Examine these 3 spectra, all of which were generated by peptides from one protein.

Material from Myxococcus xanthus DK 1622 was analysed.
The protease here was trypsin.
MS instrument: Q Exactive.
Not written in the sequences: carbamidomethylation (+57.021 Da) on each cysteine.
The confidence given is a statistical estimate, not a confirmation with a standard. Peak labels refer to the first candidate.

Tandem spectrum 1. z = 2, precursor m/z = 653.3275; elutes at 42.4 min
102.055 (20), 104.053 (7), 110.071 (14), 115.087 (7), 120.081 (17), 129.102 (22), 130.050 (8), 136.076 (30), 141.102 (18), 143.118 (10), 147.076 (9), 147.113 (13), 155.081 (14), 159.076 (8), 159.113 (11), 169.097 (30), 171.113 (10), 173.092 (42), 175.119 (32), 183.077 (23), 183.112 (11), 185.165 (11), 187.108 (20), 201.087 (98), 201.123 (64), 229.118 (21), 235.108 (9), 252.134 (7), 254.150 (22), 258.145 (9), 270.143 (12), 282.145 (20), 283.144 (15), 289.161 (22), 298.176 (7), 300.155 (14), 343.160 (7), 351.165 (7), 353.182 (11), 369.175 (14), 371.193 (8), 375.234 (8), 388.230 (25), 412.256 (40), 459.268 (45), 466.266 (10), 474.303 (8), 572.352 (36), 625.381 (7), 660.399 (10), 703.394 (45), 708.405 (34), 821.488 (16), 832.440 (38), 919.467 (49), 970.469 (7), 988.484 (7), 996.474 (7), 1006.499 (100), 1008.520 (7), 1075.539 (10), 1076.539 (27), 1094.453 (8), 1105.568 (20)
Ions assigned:
m/z 175.119: y1 +R
m/z 289.161: y2 +N
m/z 388.230: y3 +V
m/z 459.268: y4 +A
m/z 572.352: y5 +L
m/z 703.394: y6 +M
m/z 832.440: y7 +E
m/z 919.467: y8 +S
m/z 1006.499: y9 +S
m/z 1105.568: y10 +V
m/z 201.087: b2 +EA
m/z 300.155: b3 +V
m/z 988.484: y9-H2O
m/z 183.077: b2-H2O
m/z 282.145: b3-H2O
m/z 369.175: b4-H2O
m/z 102.055: a1
m/z 173.092: a2
m/z 143.118: AV-CO internal
m/z 159.113: VS-CO internal
m/z 169.097: VS-H2O internal
m/z 171.113: AV internal
m/z 187.108: VS internal
m/z 258.145: AVS internal
m/z 104.053: M immonium
Peptide matches:
#1 EAVSSEMLAVNR (99%)

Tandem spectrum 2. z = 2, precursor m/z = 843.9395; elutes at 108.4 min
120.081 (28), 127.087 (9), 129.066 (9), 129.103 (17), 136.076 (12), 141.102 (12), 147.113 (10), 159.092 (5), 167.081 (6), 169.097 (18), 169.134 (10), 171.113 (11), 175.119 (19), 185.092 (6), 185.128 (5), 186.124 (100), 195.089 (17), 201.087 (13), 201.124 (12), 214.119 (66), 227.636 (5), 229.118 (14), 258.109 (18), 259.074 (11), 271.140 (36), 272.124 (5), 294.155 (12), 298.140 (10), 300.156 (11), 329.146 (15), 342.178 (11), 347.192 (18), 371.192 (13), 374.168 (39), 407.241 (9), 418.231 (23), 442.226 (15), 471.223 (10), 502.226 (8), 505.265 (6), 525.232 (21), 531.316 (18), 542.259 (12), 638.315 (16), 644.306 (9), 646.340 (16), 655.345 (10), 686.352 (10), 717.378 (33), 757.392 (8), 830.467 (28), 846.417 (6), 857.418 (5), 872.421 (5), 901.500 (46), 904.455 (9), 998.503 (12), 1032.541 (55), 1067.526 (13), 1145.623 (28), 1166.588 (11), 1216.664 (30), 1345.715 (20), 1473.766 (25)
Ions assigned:
m/z 147.113: y1 +K
m/z 347.192: y3 +AE
m/z 418.231: y4 +A
m/z 531.316: y5 +I
m/z 646.340: y6 +D
m/z 717.378: y7 +A
m/z 830.467: y8 +I
m/z 901.500: y9 +A
m/z 1032.541: y10 +M
m/z 1145.623: y11 +L
m/z 1216.664: y12 +A
m/z 1345.715: y13 +E
m/z 1473.766: y15 +GA
m/z 214.119: b2 +NV
m/z 271.140: b3 +G
m/z 342.178: b4 +A
m/z 471.223: b5 +E
m/z 542.259: b6 +A
m/z 655.345: b7 +L
m/z 857.418: b9 +MA
m/z 129.103: y1-H2O
m/z 525.232: b6-NH3
m/z 638.315: b7-NH3
m/z 186.124: a2
m/z 129.066: GA internal
m/z 185.128: AL internal
m/z 201.087: AE internal
m/z 201.124: DI-CO internal
m/z 229.118: DI internal
m/z 258.109: GAE internal
m/z 272.124: AEA internal
m/z 300.156: IAD internal
m/z 329.146: GAEA internal
m/z 371.192: AIAD internal
Peptide matches:
#1 NVGAEALMAIADIAAEK (99%)

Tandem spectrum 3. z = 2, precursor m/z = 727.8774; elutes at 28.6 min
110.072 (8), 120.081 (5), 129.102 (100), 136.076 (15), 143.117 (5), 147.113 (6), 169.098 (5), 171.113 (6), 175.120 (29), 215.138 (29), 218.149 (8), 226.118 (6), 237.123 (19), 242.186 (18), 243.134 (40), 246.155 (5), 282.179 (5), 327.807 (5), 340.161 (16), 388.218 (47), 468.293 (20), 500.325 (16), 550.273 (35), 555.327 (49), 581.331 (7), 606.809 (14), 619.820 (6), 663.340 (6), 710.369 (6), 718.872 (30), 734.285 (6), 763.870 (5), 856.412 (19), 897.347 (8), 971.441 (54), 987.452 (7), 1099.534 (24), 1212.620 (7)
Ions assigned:
m/z 175.120: y1 +R
m/z 468.293: y4 +PPV
m/z 555.327: y5 +S
m/z 856.412: y8 +EGD
m/z 971.441: y9 +D
m/z 1099.534: y10 +K
m/z 550.273: y10++
m/z 1212.620: y11 +L
m/z 606.809: y11++
m/z 243.134: b2 +EL
m/z 987.452: b9
m/z 581.331: b5-H2O
m/z 710.369: b6-H2O
m/z 215.138: a2
m/z 718.872: precursor-H2O++
m/z 242.186: LK internal
Peptide matches:
#1 ELLKDEGDSPPVR (99%)

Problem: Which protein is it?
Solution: Transglycosylase SLT domain protein (MXAN_3344, Q1D731).

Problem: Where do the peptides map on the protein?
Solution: ELLKDEGDSPPVR (123-135), NVGAEALMAIADIAAEK (238-254), EAVSSEMLAVNR (573-584).

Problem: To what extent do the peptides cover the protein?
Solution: The coverage comes to 42 of 801 residues, or 5%.